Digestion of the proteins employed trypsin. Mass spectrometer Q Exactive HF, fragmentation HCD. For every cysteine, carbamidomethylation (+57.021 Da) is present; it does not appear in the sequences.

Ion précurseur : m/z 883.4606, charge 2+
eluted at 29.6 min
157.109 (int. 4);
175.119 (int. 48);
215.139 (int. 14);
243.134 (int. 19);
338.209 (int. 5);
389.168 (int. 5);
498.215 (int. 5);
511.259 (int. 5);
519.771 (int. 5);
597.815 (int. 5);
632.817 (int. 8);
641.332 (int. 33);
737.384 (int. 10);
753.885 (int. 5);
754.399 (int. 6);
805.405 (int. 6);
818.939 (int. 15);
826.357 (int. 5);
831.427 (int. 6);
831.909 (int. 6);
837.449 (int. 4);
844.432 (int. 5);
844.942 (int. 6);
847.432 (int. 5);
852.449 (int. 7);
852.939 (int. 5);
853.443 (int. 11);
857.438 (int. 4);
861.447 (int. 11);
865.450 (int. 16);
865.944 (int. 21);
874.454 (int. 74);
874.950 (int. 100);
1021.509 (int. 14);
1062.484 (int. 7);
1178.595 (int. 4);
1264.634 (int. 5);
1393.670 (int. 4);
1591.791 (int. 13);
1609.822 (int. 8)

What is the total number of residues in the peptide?
Residues: 15.

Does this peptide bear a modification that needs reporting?
Nope.

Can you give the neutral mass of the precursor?
Neutral mass = 2 × (m/z − 1.00728) = 1764.907 Da.

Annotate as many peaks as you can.
mz,ion
157.109,y1-H2O
175.119,y1
215.139,a2
243.134,b2
338.209,b3-H2O
511.259,y8-NH3^2
519.771,y8^2
597.815,y10^2
632.817,y11-NH3^2
641.332,y11^2
737.384,y6-NH3
753.885,y13-NH3^2
754.399,y6
818.939,y14^2
837.449,a8
847.432,b8-H2O
865.450,b8
874.454,p-H2O^2
874.950,p-NH3^2
1021.509,y8-NH3
1264.634,y11-NH3
1393.670,y12-NH3
1591.791,b14

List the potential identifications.
ELLESGVHFGHQTRR (near certain, 99%)

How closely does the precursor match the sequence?
The error is +2.7 ppm relative to the theoretical m/z of 883.4583.

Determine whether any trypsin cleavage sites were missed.
No cut occurred after R14, so the count is 1.